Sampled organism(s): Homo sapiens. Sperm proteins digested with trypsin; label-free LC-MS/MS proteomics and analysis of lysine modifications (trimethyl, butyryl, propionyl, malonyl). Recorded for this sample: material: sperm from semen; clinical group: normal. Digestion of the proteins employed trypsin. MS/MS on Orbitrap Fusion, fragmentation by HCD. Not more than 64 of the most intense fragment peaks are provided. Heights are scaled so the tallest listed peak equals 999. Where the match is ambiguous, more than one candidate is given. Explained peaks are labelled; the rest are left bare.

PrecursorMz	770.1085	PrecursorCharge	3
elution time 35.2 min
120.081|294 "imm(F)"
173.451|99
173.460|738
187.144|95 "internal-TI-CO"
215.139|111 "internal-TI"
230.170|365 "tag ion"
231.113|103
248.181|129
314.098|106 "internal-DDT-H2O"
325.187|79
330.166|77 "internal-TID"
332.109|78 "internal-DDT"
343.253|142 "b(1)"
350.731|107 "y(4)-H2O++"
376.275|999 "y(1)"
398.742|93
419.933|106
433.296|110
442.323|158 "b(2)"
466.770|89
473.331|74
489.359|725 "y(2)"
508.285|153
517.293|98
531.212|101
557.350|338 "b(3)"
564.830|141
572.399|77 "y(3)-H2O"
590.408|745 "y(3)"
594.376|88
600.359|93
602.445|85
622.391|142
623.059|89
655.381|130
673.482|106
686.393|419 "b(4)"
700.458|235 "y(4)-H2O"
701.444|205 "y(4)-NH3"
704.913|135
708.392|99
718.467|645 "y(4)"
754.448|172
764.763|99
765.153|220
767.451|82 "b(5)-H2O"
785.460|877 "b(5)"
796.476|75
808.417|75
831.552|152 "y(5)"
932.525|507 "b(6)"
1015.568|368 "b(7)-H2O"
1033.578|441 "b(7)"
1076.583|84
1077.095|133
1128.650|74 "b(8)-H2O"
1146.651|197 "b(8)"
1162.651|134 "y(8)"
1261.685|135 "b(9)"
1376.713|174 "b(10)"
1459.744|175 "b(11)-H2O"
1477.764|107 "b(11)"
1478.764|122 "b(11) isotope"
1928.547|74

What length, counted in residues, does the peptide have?
The peptide has 16 residues.

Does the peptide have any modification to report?
Yes, specifically a TMT 6/10/11-plex tag on the N-terminus, deamidation on N3 and a TMT 6/10/11-plex tag on K16.

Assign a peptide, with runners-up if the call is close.
[+229.1629]-LVN[+0.9840]EVFTIDDTLQTLK[+229.1629] - high, 99%

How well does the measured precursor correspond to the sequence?
Expected m/z 770.1066; deviation +2.5 ppm.

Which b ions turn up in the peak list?
b1, b2, b3, b4, b5, b6, b7, b8, b9, b10 and b11.

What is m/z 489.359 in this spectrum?
The identity of the m/z 489.359 peak is y(2): the last 2 residues (LK), charge 1+.